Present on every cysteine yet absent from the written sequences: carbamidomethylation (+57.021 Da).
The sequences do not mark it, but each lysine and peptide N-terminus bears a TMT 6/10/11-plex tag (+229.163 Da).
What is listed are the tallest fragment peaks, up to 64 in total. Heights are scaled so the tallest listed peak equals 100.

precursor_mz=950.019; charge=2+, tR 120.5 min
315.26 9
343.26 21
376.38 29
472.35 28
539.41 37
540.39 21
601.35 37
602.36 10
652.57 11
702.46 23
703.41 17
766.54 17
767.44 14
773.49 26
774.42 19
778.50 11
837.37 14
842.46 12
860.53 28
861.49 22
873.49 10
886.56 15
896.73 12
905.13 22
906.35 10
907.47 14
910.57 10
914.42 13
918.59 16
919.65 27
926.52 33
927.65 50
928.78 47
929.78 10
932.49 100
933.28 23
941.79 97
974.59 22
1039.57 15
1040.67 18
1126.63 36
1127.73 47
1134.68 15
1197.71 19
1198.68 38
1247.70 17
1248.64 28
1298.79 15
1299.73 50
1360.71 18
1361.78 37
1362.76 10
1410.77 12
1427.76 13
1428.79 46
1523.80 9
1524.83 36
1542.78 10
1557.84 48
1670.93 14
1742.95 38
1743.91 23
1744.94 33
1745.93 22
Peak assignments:
315.26: a1
343.26: b1
376.38: y1
472.35: b2
539.41: y2
601.35: b3
602.36: b3+i
652.57: y3
702.46: b4
766.54: y4
773.49: b5
842.46: b6-H2O
860.53: b6
926.52: y5
1039.57: y6
1126.63: y7
1197.71: y8
1247.70: b9
1298.79: y9
1360.71: b10
1410.77: y10-NH3
1427.76: y10
1523.80: b11
Peptide call: IEETASLCNIYK
ID confidence: almost certain, 99%
Mods: only the fixed ones | Bond coverage: 11 of 11 | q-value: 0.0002 | Organism: Mus musculus | Observed mass: 1898.023 Da | Order not fixed by the main ion series: none

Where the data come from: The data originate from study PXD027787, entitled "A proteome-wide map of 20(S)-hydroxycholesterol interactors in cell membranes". Derived from Mus musculus. The sample: strain: NIH3T3; material: cell lysate; extract: biotinylated 20(S)-hydroxycholesterol probe pulldown; method: TMT6plex labelling, real-time search. Proteins were proteolysed with trypsin. Frag. method: CID. The fragment scans are low resolution (about ±0.5 m/z).